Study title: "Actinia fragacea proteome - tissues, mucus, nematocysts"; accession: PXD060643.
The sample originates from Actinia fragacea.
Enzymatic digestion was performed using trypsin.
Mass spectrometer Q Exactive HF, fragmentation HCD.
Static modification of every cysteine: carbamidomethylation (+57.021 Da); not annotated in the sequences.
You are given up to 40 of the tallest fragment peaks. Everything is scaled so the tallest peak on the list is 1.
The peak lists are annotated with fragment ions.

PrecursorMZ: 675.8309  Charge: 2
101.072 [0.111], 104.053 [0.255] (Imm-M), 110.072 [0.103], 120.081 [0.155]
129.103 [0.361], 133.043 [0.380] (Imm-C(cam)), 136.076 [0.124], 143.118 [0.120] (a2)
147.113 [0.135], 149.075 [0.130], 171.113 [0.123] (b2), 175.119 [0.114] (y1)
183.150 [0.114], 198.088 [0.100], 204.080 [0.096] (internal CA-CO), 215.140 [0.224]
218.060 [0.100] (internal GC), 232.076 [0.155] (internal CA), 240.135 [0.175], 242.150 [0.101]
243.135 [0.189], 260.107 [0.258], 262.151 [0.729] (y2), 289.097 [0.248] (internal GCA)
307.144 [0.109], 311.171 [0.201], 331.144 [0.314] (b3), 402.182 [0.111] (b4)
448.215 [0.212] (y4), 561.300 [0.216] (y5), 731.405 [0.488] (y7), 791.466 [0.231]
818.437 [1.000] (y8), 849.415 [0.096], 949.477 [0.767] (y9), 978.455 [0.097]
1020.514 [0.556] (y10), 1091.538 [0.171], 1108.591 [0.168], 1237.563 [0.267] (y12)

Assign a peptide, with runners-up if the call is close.
* IGCAMSGLIADSR | 0.99

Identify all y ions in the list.
y1, y2, y4, y5, y7, y8, y9, y10 and y12.

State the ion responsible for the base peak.
Peak at m/z 818.437, assigned y8: the last 8 residues (SGLIADSR), charge 1+.

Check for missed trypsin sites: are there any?
Count: 0.